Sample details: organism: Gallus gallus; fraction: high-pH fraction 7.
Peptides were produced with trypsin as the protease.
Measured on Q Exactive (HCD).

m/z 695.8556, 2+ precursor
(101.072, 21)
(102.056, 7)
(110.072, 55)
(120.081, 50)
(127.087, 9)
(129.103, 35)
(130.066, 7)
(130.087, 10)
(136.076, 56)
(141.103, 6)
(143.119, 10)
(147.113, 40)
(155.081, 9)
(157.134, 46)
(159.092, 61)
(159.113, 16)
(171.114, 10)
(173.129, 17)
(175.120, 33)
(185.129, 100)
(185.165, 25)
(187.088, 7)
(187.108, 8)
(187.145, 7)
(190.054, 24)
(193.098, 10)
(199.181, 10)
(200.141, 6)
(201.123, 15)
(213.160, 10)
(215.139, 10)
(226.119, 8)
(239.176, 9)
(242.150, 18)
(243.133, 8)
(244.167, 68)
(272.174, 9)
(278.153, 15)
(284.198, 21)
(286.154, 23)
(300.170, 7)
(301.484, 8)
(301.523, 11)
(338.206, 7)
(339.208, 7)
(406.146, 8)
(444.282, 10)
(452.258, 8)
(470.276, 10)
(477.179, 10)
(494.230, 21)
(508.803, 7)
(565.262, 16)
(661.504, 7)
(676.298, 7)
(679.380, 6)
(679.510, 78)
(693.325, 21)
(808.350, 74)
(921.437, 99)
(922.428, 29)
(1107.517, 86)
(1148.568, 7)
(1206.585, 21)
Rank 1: LAVWLDQASEMK
Confidence in the match: 99%
Mods: none | Molecular formula: C62H99N15O19S | Monoisotopic mass: 1389.6962 Da | Matched intensity: 52% | Backbone bonds with an ion: 9 of 11 | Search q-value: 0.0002 | Neutral mass: 1389.697 Da | Specificity: one end was not made by the enzyme | Order taken from the database: L1-A2, S9-E10
Identified fragments:
101.072,Q immonium
102.056,E immonium
129.103,y(1)-H2O
130.087,y(1)-NH3
143.119,internal-AV-CO
147.113,y(1)
157.134,a(2)
159.092,W immonium
171.114,internal-AV
185.129,b(2)
272.174,internal-WL-CO
278.153,y(2)
284.198,b(3)
286.154,internal-VW
300.170,internal-WL
470.276,b(4)
494.230,y(4)
565.262,y(5)
676.298,y(6)-NH3
693.325,y(6)
808.350,y(7)
921.437,y(8)
1107.517,y(9)
1206.585,y(10)